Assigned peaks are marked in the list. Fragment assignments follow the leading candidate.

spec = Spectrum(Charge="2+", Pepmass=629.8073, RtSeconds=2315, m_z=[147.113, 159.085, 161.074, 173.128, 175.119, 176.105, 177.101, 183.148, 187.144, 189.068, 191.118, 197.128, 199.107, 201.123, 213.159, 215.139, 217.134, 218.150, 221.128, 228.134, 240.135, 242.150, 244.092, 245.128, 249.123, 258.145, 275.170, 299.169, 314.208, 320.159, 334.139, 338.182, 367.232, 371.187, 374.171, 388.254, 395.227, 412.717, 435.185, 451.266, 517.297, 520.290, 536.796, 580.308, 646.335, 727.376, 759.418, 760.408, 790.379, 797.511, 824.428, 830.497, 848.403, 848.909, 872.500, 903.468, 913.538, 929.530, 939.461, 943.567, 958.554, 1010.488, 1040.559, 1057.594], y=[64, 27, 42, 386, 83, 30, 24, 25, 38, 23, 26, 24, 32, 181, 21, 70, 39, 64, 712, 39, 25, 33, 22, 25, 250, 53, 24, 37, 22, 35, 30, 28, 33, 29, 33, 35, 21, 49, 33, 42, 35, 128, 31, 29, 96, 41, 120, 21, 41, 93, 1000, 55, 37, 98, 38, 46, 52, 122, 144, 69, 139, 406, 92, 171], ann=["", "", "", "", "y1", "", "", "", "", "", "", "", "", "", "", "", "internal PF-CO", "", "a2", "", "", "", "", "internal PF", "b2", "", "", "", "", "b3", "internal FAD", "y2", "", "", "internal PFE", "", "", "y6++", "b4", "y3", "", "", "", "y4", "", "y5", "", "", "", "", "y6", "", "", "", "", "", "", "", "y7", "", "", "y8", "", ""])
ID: TFADPFEIYR - 99%
Modifications: none
Chemical formula: C60H83N13O17
Precursor mass error: -2.3 ppm
Share of listed intensity explained: 50%
Cleavages seen: 8 of 9
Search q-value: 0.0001
Observed mass: 1257.600 Da
Residues the ladder does not order: T1-F2
Likely interfering peptide: TVQGLIEELQK, 2+, precursor 629.36. Ions: 147.113 y1, 201.123 b2, 275.170 y2, 388.254 y3, 517.297 y4, 646.335 y5, 759.418 y6, 929.530 y8

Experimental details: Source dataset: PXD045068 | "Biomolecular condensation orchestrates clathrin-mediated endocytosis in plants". Sample origin: Arabidopsis thaliana. The sample: strain: PSB-D; material: cell suspension culture. Enzymatic digestion was performed using trypsin. The data come from Q Exactive.